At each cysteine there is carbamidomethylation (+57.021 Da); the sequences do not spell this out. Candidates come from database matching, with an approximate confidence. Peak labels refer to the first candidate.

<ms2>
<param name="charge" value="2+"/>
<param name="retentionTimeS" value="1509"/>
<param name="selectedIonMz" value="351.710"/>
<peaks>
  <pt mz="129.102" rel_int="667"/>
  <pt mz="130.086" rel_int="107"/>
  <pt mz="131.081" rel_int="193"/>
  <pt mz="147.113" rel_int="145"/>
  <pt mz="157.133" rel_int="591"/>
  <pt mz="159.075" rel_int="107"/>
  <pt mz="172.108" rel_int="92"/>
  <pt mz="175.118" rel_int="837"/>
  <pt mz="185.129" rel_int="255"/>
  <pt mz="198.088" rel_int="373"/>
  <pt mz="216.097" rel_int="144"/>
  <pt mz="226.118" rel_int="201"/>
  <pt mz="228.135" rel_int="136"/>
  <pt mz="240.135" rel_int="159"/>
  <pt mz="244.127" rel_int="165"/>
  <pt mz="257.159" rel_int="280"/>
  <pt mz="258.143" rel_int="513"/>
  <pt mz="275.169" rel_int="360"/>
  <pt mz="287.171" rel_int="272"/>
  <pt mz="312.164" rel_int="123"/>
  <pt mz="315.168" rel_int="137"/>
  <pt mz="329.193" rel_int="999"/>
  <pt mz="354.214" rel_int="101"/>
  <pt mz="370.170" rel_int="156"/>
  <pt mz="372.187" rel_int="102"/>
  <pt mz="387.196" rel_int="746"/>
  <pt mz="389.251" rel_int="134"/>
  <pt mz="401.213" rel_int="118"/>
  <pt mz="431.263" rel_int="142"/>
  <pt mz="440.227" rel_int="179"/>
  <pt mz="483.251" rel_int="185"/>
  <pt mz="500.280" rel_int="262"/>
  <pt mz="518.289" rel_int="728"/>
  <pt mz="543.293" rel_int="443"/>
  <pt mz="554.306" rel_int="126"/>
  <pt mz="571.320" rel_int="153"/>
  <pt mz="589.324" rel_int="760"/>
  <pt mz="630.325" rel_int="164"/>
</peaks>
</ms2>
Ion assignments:
129.10,y1-H2O
130.09,y1-NH3
147.11,y1
157.13,a2
185.13,b2
198.09,int(ASG-H2O)
216.10,int(ASG)
226.12,int(SGV-H2O)
244.13,int(SGV)
257.16,y2-H2O
258.14,y2-NH3
275.17,y2
372.19,int(SGVQ)
431.26,y4
500.28,y5-H2O
518.29,y5
571.32,y6-H2O
589.32,y6
Proposed sequence: IASGVQK
Estimated confidence: confident, 98%
Molecular formula: C30H55N9O10; Calculated mass: 701.4072 Da; Explained intensity: 52%; Bonds covered: 5 of 6; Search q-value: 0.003; Neutral mass: 701.405 Da

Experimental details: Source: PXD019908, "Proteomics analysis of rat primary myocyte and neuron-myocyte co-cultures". This sample is of Rattus norvegicus origin. The digesting enzyme was trypsin. The data come from Q Exactive.